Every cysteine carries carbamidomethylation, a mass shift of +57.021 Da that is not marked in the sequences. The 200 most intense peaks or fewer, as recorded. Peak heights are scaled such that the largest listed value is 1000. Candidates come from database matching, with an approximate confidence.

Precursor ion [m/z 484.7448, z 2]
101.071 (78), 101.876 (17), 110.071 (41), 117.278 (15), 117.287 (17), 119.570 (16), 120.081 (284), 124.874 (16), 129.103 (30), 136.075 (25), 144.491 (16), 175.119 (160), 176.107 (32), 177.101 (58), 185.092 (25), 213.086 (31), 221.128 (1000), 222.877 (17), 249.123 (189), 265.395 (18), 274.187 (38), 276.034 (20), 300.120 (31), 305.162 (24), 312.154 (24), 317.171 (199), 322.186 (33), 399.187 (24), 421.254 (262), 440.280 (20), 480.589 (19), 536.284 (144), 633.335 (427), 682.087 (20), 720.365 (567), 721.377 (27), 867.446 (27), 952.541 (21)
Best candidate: TFSPDVFR (secure)
Chemical formula: C45H65N11O13
Calculated monoisotopic mass: 967.4763 Da
Mass error: -1.3 ppm
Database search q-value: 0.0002
Protein: Probable cysteine--tRNA ligase, mitochondrial (CARS2, Q9HA77)
Location: 334-341
Residues the ladder does not order: T1-F2
Labelled peaks: 221.128 is a(2), 720.365 is y(6), 633.335 is y(5), 120.081 is imm. F, 421.254 is y(3), 317.171 is y(5)²⁺, 249.123 is b(2), 175.119 is y(1), 536.284 is y(4), 322.186 is y(2), 300.120 is SPD internal, 213.086 is PD internal, 185.092 is SP internal, 399.187 is SPDV internal, 312.154 is PDV internal, 305.162 is y(2)-NH3

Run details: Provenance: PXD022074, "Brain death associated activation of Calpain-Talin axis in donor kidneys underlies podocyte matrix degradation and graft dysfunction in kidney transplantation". The sample was obtained from Homo sapiens. Experimental condition: run type: fraction series; material: kidney cortex biopsy, pooled; fraction: gel slice 13. Digest: trypsin. The peptides were measured on Q Exactive HF.